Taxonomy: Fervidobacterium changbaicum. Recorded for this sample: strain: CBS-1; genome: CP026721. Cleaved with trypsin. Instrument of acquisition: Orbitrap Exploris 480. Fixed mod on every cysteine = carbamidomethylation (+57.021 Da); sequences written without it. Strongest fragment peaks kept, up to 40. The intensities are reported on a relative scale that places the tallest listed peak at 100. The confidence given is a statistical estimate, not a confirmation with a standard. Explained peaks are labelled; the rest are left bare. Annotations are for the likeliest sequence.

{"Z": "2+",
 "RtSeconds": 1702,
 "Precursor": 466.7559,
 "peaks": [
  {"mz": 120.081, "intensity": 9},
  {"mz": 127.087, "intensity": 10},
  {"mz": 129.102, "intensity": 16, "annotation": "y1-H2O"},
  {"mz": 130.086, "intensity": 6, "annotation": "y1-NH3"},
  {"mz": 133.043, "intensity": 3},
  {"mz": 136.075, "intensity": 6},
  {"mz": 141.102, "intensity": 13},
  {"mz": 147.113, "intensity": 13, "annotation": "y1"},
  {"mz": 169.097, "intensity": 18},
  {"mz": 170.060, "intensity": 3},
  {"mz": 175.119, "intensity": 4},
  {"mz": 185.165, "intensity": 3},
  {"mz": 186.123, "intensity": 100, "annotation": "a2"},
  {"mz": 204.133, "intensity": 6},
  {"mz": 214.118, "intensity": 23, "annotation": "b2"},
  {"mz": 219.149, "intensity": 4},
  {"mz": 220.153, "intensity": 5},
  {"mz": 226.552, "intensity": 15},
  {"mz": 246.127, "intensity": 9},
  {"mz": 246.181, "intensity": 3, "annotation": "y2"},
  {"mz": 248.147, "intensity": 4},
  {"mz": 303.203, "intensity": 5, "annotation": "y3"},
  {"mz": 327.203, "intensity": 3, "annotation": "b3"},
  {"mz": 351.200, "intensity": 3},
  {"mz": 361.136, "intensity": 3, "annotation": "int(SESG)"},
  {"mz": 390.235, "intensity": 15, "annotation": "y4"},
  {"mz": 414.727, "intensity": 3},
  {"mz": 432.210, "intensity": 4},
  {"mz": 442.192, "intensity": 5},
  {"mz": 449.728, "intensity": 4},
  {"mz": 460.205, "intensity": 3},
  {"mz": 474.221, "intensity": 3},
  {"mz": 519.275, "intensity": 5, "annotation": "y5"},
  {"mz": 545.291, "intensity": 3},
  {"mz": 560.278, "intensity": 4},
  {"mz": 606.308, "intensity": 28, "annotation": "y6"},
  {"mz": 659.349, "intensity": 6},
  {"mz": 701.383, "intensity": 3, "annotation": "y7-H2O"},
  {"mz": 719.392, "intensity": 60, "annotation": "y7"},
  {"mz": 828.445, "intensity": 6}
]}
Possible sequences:
#1 NVLSESGVK (confidence 0.99)
Explained intensity: 65% | Bond coverage: 7 of 8 | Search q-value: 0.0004 | Observed mass: 931.497 Da | Residues the ladder does not order: N1-V2